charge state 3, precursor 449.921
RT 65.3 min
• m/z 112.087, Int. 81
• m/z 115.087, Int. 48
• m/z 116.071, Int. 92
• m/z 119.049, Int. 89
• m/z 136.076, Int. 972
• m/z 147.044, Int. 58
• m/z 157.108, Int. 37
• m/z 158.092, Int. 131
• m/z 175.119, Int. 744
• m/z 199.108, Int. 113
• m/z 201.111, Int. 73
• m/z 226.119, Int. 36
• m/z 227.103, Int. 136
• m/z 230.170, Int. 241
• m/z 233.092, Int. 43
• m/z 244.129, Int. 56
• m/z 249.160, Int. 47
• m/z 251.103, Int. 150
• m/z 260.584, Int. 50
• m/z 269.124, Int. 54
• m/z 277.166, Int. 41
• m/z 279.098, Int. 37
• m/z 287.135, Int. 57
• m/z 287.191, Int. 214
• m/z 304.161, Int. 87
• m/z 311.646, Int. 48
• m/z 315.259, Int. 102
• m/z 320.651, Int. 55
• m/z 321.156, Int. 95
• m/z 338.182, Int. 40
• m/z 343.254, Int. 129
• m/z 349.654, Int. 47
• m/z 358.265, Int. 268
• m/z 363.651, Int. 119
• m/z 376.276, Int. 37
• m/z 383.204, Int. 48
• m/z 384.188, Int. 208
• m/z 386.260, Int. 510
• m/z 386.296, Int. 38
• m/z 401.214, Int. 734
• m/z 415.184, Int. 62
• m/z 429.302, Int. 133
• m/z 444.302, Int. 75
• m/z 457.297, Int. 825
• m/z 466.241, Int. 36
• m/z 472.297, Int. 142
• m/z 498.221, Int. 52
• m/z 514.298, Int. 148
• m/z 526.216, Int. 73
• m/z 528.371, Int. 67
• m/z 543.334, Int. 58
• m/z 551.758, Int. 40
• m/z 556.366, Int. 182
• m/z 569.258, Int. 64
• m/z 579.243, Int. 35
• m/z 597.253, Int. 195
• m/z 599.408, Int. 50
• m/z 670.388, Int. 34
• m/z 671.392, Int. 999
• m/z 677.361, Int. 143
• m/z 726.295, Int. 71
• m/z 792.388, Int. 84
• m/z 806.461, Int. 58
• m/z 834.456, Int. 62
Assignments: {"112.087": "R-NH3 immonium", "136.076": "Y immonium", "157.108": "y_1-H2O", "158.092": "y_1-NH3", "175.119": "y_1", "199.108": "int PE-CO", "201.111": "y_3 2+", "227.103": "int PE", "230.170": "whole tag", "251.103": "int DY-CO", "279.098": "int DY", "287.135": "y_2-NH3", "287.191": "b_1", "304.161": "y_2", "358.265": "a_2", "383.204": "y_3-H2O", "384.188": "y_3-NH3", "386.260": "b_2", "401.214": "y_3", "429.302": "a_3", "457.297": "b_3", "514.298": "y_4", "528.371": "a_4", "556.366": "b_4", "671.392": "b_5", "677.361": "y_5", "792.388": "y_6", "806.461": "a_6", "834.456": "b_6"}
Best match: (+229.16)-GVAVDYLPER, 99%
Modifications: a TMT 6/10/11-plex tag on the N-terminus
Elemental formula: C58[13C]4H99N14[15N]O18
Calculated monoisotopic mass: 1346.7397 Da
Explained intensity: 77%
Backbone bonds with an ion: 9 of 9
Species: Homo sapiens
Observed mass: 1346.741 Da
Order not fixed by the main ion series: none

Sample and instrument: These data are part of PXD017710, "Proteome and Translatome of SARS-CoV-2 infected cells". Organism(s): Homo sapiens. Experimental condition: run type: fraction series; material: cells; fraction: 2. Proteins were cut into peptides with trypsin. Acquisition: HCD on Q Exactive HF.